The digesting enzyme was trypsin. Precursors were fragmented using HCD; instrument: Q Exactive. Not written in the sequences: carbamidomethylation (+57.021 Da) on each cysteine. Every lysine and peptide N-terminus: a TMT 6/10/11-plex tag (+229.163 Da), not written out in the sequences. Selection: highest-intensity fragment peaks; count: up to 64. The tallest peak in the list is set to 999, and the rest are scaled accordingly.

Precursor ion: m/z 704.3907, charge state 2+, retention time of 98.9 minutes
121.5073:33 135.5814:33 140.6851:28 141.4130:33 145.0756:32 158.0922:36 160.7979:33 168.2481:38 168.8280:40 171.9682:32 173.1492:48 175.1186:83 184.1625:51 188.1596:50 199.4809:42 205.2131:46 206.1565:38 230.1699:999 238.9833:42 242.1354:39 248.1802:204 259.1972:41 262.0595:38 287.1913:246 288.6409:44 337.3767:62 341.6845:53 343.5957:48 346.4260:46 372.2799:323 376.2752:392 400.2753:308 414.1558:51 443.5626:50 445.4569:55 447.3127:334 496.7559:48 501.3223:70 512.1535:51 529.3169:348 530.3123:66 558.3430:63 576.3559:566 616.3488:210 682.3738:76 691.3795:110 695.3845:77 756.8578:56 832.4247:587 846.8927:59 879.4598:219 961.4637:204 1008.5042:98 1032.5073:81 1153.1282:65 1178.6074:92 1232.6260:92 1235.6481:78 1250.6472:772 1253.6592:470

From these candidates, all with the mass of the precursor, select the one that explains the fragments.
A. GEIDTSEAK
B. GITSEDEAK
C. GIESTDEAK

Final answer: C, GIESTDEAK. Matches among the b and y ions: 9 for A, 11 for B and 13 for C.

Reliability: 99%
Assignments: 376.2752: y1 | 447.3127: y2 | 576.3559: y3 | 691.3795: y4 | 879.4598: y6 | 1008.5042: y7 | 287.1913: b1 | 400.2753: b2 | 529.3169: b3 | 616.3488: b4 | 832.4247: b6 | 961.4637: b7 | 1032.5073: b8 | 558.3430: y3-H2O | 259.1972: a1 | 372.2799: a2 | 501.3223: a3 | 695.3845: parent-H2O²⁺ | 230.1699: whole tag